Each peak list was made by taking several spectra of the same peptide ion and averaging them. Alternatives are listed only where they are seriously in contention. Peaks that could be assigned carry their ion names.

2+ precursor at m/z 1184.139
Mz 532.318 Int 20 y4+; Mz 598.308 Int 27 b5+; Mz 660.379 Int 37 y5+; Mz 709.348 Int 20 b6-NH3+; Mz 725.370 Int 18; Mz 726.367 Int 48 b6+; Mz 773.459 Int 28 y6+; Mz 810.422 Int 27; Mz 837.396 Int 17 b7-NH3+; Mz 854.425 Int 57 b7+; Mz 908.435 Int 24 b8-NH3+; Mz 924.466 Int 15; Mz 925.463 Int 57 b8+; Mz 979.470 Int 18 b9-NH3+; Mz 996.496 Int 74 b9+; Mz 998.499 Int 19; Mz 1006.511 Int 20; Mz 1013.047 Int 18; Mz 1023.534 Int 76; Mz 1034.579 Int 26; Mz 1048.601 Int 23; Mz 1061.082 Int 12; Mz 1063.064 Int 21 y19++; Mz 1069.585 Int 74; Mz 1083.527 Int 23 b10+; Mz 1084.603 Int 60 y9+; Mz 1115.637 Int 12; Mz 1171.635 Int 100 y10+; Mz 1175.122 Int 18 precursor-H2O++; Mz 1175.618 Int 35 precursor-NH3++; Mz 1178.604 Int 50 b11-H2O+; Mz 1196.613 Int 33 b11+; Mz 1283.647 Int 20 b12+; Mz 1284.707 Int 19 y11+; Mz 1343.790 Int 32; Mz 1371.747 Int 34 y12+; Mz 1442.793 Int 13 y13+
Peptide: IEQLNQQAASISPDVIQMLLR
How sure: very strong, 99%
Matched intensity: 70%
Residues whose order the peaks leave open: I1-E2, Q3-N5, P13-V15, M18-R21

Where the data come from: The sample was obtained from Zea mays. The peptide ions were fragmented by CID.